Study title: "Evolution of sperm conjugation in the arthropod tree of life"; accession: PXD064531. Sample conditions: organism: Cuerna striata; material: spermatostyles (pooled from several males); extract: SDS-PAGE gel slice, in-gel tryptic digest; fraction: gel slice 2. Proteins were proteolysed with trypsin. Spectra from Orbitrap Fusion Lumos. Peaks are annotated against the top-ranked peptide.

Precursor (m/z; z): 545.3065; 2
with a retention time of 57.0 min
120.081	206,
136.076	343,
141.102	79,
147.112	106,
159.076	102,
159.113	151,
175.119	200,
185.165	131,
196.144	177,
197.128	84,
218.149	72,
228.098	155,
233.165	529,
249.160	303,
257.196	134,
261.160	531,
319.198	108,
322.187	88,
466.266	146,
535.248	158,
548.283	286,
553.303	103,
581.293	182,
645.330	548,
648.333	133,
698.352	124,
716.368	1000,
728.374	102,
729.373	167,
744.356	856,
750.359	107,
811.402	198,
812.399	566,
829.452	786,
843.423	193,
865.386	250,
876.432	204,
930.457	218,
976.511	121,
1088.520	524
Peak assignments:
ion	m/z
y1 +R	175.119
y6	645.330
y7 +A	716.368
y8 +I	829.452
y9 +F	976.511
b2 +LF	261.160
y7-H2O	698.352
a2	233.165
immonium F	120.081
Candidates, best first:
1. LFIATGSQPR, 99%
Mods: none | Monoisotopic mass: 1088.5978 Da | Mass error: +0.6 ppm | Backbone bonds with an ion: 5 of 9 | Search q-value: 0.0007 | Measured neutral mass: 1088.598 Da | Residues the ladder does not order: T5-P9
Another precursor seems to contribute: ASSVYDFTAK, charge 2, m/z 544.77; its peaks: y1 147.112, b2 159.076, y2 218.149, y3 319.198, y4 466.266, y5 581.293, y6 744.356, y7 843.423, y8 930.457